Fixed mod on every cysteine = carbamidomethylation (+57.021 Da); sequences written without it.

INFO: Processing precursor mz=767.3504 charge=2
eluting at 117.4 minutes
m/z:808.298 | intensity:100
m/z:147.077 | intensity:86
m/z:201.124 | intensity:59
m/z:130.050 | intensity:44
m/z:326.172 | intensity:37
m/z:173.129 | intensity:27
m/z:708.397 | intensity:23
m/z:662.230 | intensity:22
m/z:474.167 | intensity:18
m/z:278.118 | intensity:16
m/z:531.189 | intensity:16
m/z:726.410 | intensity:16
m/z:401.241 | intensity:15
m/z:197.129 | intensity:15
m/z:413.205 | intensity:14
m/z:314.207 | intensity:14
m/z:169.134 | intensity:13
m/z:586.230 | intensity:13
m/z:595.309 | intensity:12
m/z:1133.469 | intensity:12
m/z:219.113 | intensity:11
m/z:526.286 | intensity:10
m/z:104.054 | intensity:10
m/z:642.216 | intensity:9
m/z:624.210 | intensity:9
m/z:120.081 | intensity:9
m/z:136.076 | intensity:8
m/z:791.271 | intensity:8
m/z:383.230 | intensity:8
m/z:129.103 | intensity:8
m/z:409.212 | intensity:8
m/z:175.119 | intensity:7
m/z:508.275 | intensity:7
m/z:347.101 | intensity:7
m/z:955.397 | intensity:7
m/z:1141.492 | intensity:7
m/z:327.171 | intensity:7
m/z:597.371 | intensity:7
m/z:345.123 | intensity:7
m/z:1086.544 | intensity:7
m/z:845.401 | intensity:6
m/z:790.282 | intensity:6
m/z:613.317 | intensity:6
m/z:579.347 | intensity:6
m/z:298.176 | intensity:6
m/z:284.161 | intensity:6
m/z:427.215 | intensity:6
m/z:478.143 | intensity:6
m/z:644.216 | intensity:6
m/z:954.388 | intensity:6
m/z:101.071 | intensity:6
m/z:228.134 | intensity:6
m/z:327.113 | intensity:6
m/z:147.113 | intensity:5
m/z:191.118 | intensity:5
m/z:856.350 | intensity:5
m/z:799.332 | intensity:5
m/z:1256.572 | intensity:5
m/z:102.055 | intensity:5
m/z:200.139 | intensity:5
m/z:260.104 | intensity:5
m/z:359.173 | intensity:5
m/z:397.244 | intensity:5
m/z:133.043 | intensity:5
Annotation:
y1 +Q: 147.077
y2 +M: 278.118
y5 +CEG: 624.210
y7 +PS: 808.298
y10 +PVE: 1133.469
b2 +TV: 201.124
b3 +L: 314.207
b4 +S: 401.241
b6 +PV: 597.371
b7 +E: 726.410
b12: 1256.572
y1-NH3: 130.050
y7-H2O: 790.282
y7-NH3: 791.271
b4-H2O: 383.230
b6-H2O: 579.347
b7-H2O: 708.397
a2: 173.129
PV-CO internal: 169.134
PV internal: 197.129
SPV internal: 284.161
LSP internal: 298.176
PVE internal: 326.172
PSC-H2O internal: 327.113
PSC internal: 345.123
CEG internal: 347.101
VLSP internal: 397.244
SPVE internal: 413.205
EPSC internal: 474.167
CEGM internal: 478.143
PSCEG internal: 531.189
PSCEGM internal: 662.230
immonium Q: 101.071
immonium E: 102.055
immonium M: 104.054
immonium C(cam): 133.043
Leading candidate: TVLSPVEPSCEGMQ
Assignment confidence: 0.99
Competing matches: none
Modifications: only the fixed ones; Chemical formula: C63H104N16O24S2; Theoretical neutral mass: 1532.6851 Da; Protein's organism: Homo sapiens; Measured neutral mass: 1532.686 Da; Order not fixed by the main ion series: T1-V2, P5-V6, P8-S9, C10-G12

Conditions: Species of origin: Homo sapiens. Fragmentation: HCD.